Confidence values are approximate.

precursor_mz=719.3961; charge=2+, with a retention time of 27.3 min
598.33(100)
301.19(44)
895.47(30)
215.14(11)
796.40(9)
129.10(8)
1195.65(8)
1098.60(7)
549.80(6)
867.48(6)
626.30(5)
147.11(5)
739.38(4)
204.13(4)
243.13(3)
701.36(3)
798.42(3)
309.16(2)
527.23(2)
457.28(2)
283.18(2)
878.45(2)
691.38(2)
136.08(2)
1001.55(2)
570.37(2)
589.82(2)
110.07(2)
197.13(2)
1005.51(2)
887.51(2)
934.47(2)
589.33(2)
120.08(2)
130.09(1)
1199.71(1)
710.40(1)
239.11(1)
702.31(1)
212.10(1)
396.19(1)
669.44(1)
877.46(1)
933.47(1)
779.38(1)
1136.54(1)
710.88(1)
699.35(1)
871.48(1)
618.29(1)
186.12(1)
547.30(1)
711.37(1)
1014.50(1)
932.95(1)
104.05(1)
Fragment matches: 147.11 [y1], 204.13 [y2], 301.19 [y3], 457.28 [y5], 669.44 [y7], 887.51 [y9], 1001.55 [y10], 1098.60 [y11], 549.80 [y11++], 1195.65 [y12], 598.33 [y12++], 243.13 [b2], 129.10 [y1-H2O], 130.09 [y1-NH3], 186.12 [y2-H2O], 283.18 [y3-H2O], 589.33 [y12-H2O++], 589.82 [y12-NH3++], 215.14 [a2], 710.88 [precursor-NH3++], 197.13 [int. VP], 212.10 [int. PN], 309.16 [int. PPN], 396.19 [int. PPNS], 527.23 [int. PPNSM], 626.30 [int. PPNSMV], 104.05 [imm. M]
Peptide candidates:
1. EIPPNSMVLGVPGK: 0.99
Share of listed intensity explained: 72%
Bonds covered: 9 of 13
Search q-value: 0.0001
Measured neutral mass: 1436.778 Da

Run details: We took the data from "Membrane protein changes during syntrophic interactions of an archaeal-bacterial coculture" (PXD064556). Species in the dataset: Nitratidesulfovibrio vulgaris str. Hildenborough and Methanococcus maripaludis S2. Protease for the digest: trypsin. Recorded with HCD fragmentation (instrument: Orbitrap Exploris 480).